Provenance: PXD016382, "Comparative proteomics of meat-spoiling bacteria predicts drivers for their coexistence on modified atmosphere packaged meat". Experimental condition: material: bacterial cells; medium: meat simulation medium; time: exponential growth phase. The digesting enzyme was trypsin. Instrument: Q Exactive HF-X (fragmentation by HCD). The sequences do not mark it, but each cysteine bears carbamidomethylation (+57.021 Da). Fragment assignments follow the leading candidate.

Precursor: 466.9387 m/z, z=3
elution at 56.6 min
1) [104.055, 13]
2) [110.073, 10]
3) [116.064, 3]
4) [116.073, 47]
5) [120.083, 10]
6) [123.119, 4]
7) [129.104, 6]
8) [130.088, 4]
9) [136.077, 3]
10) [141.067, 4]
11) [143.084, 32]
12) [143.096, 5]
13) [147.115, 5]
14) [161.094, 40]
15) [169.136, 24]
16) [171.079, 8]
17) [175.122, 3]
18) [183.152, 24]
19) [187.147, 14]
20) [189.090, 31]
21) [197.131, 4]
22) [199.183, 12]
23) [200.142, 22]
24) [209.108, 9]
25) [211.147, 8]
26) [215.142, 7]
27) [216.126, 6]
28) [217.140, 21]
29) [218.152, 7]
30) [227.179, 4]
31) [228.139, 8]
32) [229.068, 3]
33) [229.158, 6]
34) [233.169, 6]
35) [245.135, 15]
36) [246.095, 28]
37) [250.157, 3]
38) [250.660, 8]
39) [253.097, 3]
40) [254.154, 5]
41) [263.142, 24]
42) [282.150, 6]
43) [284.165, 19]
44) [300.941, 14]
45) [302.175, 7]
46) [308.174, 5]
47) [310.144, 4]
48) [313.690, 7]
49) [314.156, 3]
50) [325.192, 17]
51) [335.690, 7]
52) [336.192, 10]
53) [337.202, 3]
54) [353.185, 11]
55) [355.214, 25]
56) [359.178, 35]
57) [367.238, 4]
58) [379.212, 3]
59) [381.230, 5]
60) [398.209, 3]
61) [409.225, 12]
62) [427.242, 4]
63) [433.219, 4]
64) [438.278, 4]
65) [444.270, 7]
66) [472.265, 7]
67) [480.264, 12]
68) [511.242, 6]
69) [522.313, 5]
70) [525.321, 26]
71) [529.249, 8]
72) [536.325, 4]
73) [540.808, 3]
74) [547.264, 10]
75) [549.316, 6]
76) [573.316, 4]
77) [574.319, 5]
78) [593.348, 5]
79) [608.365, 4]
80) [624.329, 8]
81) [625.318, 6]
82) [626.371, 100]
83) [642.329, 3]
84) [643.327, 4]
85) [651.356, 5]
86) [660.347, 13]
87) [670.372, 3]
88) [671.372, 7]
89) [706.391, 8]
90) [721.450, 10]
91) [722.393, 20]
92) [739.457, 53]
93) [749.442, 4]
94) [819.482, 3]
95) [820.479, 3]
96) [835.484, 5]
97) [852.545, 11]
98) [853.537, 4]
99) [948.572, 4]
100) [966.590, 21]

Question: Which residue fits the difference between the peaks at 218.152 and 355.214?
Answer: The residue matching the gap of 137.062 is histidine (H), residue mass 137.059.

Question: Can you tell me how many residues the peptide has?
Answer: 13 residues in total.

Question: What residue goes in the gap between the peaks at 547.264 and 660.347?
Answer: Gap of 113.083 observed, consistent with residue mass 113.084 for leucine or isoleucine (L/I).

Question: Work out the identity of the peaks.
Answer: 104.055: Imm-M, 110.073: Imm-H, 129.104: y1-H2O+, 130.088: y1-NH3+, 147.115: y1+, 161.094: a2+, 171.079: b2-H2O+, 189.090: b2+, 200.142: y2-H2O+, 218.152: y2+, 284.165: b3-H2O+, 302.175: b3+, 308.174: int. GLH, 313.690: y6++, 337.202: y3-H2O+, 355.214: y3+, 359.178: int. LMN, 379.212: int. GLHA, 409.225: int. TGLH, 433.219: b4+, 472.265: int. LMNI, 525.321: y5+, 529.249: b5-H2O+, 540.808: y10-NH3++, 547.264: b5+, 549.316: y10++, 608.365: y6-H2O+, 626.371: y6+, 642.329: b6-H2O+, 643.327: b6-NH3+, 660.347: b6+, 721.450: y7-H2O+, 739.457: y7+, 852.545: y8+, 948.572: y9-H2O+, 966.590: y9+

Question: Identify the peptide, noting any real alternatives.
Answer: STLMNILTGLHAK
Estimated probability: 99%
Runners-up: none